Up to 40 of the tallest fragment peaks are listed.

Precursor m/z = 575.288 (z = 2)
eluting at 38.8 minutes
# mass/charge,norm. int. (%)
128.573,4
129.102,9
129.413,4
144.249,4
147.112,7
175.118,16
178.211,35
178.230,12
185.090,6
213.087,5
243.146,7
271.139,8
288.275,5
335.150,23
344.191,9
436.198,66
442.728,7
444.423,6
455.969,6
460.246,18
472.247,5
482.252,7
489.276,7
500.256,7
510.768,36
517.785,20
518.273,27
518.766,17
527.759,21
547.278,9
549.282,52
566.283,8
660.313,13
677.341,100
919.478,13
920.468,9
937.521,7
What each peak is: 175.118 = y1+; 213.087 = b2-H2O+; 335.150 = y2+; 344.191 = int(TK(gg)); 436.198 = y3+; 460.246 = y6++; 510.768 = y7++; 549.282 = y4+; 566.283 = p-H2O++; 660.313 = y5-NH3+; 677.341 = y5+; 919.478 = y6+
Proposed peptide: (ac)-STK(gg)QITC(cam)R (99%)
Calculated monoisotopic mass: 1148.5608 Da
Matched intensity: 58%
Bond coverage: 7 of 7

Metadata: The analysed material came from Homo sapiens. Conditions of this sample: strain: HEK293T; material: cells; genotype: mysterin RING finger and ATPase mutant (H4014N/K2426A/K2775A) overexpression; extract: K-ε-GG ubiquitin remnant peptide enrichment. The proteins were cleaved with trypsin. Instrument used: Orbitrap Fusion Lumos. Fragmentation used: HCD.